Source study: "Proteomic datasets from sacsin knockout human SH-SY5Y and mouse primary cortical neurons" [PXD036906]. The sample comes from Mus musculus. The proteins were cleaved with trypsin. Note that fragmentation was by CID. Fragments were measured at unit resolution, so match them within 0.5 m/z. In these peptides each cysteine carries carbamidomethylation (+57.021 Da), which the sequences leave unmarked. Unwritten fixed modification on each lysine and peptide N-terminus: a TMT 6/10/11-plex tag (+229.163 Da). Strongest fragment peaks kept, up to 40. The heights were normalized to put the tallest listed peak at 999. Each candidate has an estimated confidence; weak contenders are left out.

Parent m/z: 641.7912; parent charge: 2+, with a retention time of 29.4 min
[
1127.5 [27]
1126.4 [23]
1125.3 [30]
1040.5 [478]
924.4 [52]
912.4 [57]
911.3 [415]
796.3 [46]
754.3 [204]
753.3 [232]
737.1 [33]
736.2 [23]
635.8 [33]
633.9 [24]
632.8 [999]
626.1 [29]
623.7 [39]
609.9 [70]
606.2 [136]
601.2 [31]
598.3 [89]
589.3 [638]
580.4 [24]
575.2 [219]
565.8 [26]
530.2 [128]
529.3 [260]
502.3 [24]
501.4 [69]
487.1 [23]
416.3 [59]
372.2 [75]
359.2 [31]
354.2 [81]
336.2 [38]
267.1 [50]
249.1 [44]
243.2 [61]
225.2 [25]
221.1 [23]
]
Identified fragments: 243.2 = y2+; 372.2 = y3+; 487.1 = y4+; 911.3 = b7+; 1040.5 = b8+; 589.3 = b9++; 225.2 = y2-H2O+; 354.2 = y3-H2O+; 632.8 = precursor-H2O++; 912.4 = b7+ M+1
Suggested sequence: SFSSSADEHS, strong
Mods: only the fixed ones | Precursor mass error: +0.2 ppm | Explained intensity: 57% | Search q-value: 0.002 | Source protein: Small glutamine-rich tetratricopeptide repeat-containing protein beta (Sgtb, Q8VD33) | Species: Mus musculus | Observed mass: 1281.568 Da | Residues the ladder does not order: S1-A6